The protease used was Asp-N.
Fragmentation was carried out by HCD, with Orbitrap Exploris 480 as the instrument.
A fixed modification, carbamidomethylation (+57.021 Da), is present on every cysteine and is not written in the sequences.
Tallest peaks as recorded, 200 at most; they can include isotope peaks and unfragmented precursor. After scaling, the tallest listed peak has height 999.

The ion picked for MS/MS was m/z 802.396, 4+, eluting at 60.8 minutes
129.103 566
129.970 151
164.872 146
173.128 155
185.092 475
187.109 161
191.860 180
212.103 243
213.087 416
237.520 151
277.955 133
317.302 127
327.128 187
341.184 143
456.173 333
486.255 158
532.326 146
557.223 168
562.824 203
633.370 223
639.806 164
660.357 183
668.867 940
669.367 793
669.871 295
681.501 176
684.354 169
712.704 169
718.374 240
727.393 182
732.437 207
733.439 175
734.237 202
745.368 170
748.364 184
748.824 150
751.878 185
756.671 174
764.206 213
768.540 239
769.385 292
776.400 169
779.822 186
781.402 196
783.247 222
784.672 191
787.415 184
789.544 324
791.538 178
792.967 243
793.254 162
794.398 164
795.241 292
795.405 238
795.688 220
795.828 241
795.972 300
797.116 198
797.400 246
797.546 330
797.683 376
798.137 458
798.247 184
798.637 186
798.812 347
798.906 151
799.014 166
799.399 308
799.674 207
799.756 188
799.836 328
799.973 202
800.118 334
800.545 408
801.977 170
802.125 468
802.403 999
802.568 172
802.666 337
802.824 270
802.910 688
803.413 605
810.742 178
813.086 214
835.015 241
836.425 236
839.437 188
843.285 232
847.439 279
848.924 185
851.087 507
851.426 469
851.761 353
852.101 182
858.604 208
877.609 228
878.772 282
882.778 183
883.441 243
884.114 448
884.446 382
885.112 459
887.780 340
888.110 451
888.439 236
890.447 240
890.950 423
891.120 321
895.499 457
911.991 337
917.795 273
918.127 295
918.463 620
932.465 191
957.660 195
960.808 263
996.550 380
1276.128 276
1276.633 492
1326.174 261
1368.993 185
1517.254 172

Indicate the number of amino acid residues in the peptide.
Residues: 27.

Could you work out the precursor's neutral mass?
3205.555 Da; that is (m/z − 1.00728) times 4.

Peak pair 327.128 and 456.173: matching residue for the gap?
Peak-to-peak difference 129.045; matches glutamate (E), residue mass 129.043.

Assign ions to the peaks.
185.092 a2, 213.087 b2, 327.128 b3, 341.184 int PDK, 456.173 b4, 486.255 int KELD, 532.326 y4, 557.223 b5, 562.824 y9++, 633.370 y5, 660.357 y11-NH3++, 668.867 y11++, 669.367 y11++ M+1, 669.871 y11++ M+2, 732.437 y6, 733.439 y6 M+1, 748.824 b13-NH3++, 798.137 parent-NH3++++, 847.439 y14++, 851.087 y21+++, 851.426 y21+++ M+1, 851.761 y21+++ M+2, 852.101 y21+++ M+3, 884.114 y22+++, 884.446 y22+++ M+1, 895.499 y7, 917.795 y23+++, 918.127 y23+++ M+1, 918.463 y23+++ M+2, 960.808 y24+++, 996.550 y8, 1276.128 y21++, 1276.633 y21++ M+1

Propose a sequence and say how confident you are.
DPNETVDEEEQVKELDPDKTYVTKTQR
Confidence: fairly high

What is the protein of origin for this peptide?
Zinc finger protein Xfin-like (LOC113504581, A0A7E5WRG6), residues 544 to 570.

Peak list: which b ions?
b2, b3, b4 and b5.

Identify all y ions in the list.
y4, y5, y6, y7, y8, y9, y11, y14, y21, y22, y23 and y24.